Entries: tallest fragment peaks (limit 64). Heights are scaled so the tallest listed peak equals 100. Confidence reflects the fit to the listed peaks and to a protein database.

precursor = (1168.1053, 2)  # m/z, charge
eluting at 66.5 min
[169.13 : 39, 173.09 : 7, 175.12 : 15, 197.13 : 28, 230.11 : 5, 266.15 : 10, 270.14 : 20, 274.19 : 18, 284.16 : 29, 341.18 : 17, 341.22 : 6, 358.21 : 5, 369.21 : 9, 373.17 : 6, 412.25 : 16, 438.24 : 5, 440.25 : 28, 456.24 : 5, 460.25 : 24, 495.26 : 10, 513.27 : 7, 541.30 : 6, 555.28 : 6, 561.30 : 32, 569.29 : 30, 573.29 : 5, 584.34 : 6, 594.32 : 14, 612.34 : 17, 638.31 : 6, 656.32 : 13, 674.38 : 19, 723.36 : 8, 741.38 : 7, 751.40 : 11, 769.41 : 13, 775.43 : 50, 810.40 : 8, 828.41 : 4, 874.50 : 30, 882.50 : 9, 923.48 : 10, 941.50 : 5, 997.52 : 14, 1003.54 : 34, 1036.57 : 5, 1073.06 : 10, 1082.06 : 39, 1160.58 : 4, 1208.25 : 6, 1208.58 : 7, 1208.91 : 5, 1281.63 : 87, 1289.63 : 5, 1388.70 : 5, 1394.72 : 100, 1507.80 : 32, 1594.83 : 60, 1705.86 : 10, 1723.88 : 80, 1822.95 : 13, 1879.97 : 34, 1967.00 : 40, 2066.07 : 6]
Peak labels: y_1 +R 175.12, y_2 +V 274.19, y_4 +GE 460.25, y_5 +T 561.30, y_6 +L 674.38, y_7 +T 775.43, y_8 +V 874.50, y_9 +E 1003.54, y_11 +DY 1281.63, y_12 +L 1394.72, y_13 +L 1507.80, y_14 +S 1594.83, y_15 +E 1723.88, y_16 +V 1822.95, y_17 +G 1879.97, y_18 +S 1967.00, y_19 +V 2066.07, y_20(2+) +P 1082.06, b_2 +TA 173.09, b_3 +P 270.14, b_4 +V 369.21, b_5 +S 456.24, b_6 +G 513.27, b_7 +V 612.34, b_8 +E 741.38, b_9 +S 828.41, b_10 +L 941.50, y_15-H2O 1705.86, y_20-H2O(2+) 1073.06, b_5-H2O 438.24, b_6-H2O 495.26, b_7-H2O 594.32, b_8-H2O 723.36, b_9-H2O 810.40, b_10-H2O 923.48, b_11-H2O 1036.57, a_4 341.22, a_7 584.34, internal PV-CO 169.13, internal PV 197.13, internal PVS-H2O 266.15, internal PVS 284.16, internal PVSG 341.18, internal SGVE 373.17, internal PVSGV 440.25, internal PVSGVE 569.29
Plausible peptides:
  TAPVSGVESLLDYEVTLTGEVR 99%
Share of listed intensity explained: 88% | Backbone bonds with an ion: 18 of 21 | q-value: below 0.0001 | Neutral mass: 2334.196 Da

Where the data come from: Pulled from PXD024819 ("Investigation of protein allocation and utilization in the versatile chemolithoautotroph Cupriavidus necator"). Taxonomy: Cupriavidus necator H16. Sample details: strain: H16 (DSM 428); genome: GCA_000009285.2; material: whole cells; setting: chemostat steady state; medium: minimal medium, ammonium limitation (fructose carbon source); dilution rate: 0.20 per hour. Digestion: trypsin. Instrument: Q Exactive HF (fragmentation by HCD).